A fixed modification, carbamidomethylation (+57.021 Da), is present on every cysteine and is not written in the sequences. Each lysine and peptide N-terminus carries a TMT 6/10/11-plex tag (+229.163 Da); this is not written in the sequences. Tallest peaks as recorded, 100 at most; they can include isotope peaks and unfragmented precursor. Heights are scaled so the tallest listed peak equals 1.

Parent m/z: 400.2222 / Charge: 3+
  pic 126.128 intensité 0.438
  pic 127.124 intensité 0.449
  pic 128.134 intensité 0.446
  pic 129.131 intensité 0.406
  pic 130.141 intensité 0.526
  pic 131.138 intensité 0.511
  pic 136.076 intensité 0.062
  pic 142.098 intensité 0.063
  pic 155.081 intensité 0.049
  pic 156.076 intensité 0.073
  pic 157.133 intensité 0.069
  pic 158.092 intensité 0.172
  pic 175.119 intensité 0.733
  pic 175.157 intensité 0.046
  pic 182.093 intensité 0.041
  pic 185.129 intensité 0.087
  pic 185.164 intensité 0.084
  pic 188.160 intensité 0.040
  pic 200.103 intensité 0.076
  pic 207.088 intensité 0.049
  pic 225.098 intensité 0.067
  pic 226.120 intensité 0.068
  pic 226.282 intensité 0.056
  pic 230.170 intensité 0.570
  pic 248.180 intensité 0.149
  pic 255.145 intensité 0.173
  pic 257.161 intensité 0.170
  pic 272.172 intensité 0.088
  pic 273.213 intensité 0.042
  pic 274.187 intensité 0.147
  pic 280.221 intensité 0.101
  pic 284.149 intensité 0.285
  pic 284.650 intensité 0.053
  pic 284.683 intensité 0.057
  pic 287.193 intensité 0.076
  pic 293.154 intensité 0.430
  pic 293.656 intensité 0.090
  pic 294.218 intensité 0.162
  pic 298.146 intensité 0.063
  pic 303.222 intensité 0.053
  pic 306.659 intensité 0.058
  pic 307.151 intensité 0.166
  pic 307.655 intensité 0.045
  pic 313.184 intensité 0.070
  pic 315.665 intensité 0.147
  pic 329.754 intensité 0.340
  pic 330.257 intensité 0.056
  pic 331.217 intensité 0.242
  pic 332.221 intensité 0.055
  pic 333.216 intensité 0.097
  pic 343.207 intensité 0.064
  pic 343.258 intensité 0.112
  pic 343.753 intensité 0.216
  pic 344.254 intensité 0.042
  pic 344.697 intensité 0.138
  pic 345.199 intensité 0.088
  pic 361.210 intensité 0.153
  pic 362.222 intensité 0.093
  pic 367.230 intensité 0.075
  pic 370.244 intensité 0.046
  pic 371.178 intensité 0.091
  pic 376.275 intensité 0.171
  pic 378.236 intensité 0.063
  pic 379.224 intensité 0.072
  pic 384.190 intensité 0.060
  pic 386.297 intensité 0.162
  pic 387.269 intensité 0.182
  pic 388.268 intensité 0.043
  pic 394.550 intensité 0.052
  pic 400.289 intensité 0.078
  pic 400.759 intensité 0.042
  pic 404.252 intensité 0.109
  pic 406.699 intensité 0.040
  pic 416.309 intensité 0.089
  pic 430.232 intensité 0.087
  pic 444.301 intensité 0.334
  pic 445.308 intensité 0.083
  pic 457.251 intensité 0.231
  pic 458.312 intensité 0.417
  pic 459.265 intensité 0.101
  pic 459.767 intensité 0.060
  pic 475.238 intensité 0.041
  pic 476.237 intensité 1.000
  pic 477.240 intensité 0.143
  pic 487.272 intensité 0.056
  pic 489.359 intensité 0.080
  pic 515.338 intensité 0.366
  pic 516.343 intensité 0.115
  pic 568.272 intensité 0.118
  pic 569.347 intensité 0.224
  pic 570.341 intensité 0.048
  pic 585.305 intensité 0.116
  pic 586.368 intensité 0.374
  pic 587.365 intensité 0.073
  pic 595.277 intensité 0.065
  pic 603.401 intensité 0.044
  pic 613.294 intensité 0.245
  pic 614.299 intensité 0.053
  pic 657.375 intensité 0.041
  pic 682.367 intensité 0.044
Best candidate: MN(deam)HQALVR, very high
Modifications: deamidation on N2 | Molecular formula: C48[13C]4H88N15[15N]O14S | Monoisotopic mass: 1197.6491 Da | Backbone bonds with an ion: 7 of 7 | From protein: Golgi-resident adenosine 3',5'-bisphosphate 3'-phosphatase (BPNT2, Q9NX62) | Order not fixed by the main ion series: none
Fragment matches: b2 at 476.237 | y1 at 175.119 | intact tag at 230.170 | reporter ion at 130.141 | reporter ion at 131.138 | reporter ion at 127.124 | reporter ion at 128.134 | reporter ion at 126.128 | y4 at 458.312 | reporter ion at 129.131 | y5 at 586.368 | b3 at 613.294 | y5-NH3 at 569.347 | y3 at 387.269 | y1-NH3 at 158.092 | y2-NH3 at 257.161 | b3++ at 307.151 | b1 at 361.210 | y2 at 274.187 | b2 M+1 at 477.240 | a3 at 585.305 | a1 at 333.216 | y6++ at 362.222 | b4++ at 371.178 | int QAL at 313.184 | b3-H2O at 595.277 | b3-H2O++ at 298.146 | b3 M+1 at 614.299 | p-NH3+++ at 394.550 | y3-NH3 at 370.244 | b3++ M+1 at 307.655 | b5++ at 406.699

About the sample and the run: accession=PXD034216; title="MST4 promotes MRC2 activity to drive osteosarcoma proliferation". In terms of species, the sample is from Homo sapiens. Protein digestion was performed with trypsin. The fragmentation method was HCD, and the measurements were made on Orbitrap Fusion.